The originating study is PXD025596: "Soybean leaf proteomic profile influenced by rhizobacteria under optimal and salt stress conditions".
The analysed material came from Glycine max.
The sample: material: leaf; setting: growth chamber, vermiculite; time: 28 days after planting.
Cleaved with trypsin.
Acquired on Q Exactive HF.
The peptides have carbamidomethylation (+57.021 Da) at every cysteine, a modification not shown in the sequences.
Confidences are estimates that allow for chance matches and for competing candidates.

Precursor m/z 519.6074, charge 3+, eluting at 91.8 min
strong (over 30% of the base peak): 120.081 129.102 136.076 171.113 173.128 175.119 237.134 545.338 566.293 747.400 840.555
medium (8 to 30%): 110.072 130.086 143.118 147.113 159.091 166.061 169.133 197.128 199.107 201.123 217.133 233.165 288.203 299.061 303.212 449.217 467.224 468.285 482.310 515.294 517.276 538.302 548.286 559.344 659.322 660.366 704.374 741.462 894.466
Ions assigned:
175.12: y1 +R
288.20: y2 +L
545.34: y5 +GSI
660.37: y6 +D
747.40: y7 +S
894.47: y8 +F
237.13: b2 +VH
467.22: b4 +TE
566.29: b5 +V
449.22: b4-H2O
548.29: b5-H2O
169.13: int. VP-CO
173.13: int. SI-CO
197.13: int. VP
201.12: int. SI
110.07: immonium H
120.08: immonium F
Top candidate: VHTEVPFSDGSILR
ID confidence: 0.99
Not ruled out: n/a
Formula: C69H109N19O22
Calculated mass: 1555.7995 Da
Explained intensity: 49%
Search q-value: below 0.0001
Measured neutral mass: 1555.800 Da